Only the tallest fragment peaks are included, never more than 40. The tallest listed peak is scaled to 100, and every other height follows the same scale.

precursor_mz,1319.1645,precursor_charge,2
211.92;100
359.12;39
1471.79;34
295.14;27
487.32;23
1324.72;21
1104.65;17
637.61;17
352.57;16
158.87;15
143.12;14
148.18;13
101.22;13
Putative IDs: {"AVDENPDPNTIFGYGFTALQAGLVK": 0.60}
Neutral mass: 2636.314 Da
Fragment ions:
| m/z | ion |
|---|---|
| 143.12 | a2 |
| 359.12 | internal DEN |
| 487.32 | y5 |
| 1104.65 | y11 |
| 1324.72 | y13 |
| 1471.79 | y14 |

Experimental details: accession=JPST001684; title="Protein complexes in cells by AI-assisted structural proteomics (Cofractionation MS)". The sample was prepared from Bacillus subtilis subsp. subtilis str. 168. Sample details: strain: 168. For digestion, trypsin was used. Which instrument? Q Exactive.